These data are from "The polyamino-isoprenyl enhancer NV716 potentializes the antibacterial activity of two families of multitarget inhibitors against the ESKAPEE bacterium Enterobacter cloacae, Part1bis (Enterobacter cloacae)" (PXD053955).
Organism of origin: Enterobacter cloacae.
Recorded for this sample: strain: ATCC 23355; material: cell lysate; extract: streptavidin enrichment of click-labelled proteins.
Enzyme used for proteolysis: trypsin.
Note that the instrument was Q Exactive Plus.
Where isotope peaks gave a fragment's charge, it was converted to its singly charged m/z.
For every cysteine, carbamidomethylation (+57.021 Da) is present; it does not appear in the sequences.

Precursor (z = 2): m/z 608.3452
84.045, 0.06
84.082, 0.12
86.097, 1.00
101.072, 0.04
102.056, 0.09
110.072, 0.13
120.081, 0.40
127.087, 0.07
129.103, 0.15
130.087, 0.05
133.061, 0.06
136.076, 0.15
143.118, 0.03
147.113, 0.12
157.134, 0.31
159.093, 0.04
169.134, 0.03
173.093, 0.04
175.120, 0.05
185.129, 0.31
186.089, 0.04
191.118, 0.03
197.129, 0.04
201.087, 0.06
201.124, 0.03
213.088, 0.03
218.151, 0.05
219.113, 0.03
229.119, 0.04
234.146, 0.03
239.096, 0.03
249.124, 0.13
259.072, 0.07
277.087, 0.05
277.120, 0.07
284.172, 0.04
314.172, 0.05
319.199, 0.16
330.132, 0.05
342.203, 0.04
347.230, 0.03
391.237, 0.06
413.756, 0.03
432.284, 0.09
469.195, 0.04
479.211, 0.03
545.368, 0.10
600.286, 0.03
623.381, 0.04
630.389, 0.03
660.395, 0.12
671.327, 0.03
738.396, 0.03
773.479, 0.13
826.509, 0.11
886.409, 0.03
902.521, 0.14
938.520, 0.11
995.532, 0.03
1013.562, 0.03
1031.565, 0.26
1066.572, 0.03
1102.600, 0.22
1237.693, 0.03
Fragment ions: 147.113 -> y1+ +K, 218.151 -> y2+ +A, 319.199 -> y3+ +T, 432.284 -> y4+ +I, 545.368 -> y5+ +L, 660.395 -> y6+ +D, 773.479 -> y7+ +L, 902.521 -> y8+ +E, 1031.565 -> y9+ +E, 1102.600 -> y10+ +A, 185.129 -> b2+ +IA, 314.172 -> b3+ +E, 671.327 -> b6+ +ELD, 129.103 -> y1-H2O+, 130.087 -> y1-NH3+, 201.124 -> y2-NH3+, 1013.562 -> y9-H2O+, 157.134 -> a2+, 173.093 -> int. TA, 201.087 -> int. AE, 229.119 -> int. LD, 330.132 -> int. AEE, 342.203 -> int. LDL, 84.045 -> immonium E-H2O, 84.082 -> immonium K-NH3, 86.097 -> immonium L/I, 102.056 -> immonium E
Proposed peptide: IAEELDLITAK, very strong, 99%
Mods: none
Precursor error: +0.0 ppm
Intensity explained: 63%
Cleavages seen: 10 of 10
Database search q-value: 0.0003
Protein's organism: Enterobacter cloacae
Residues the ladder does not order: none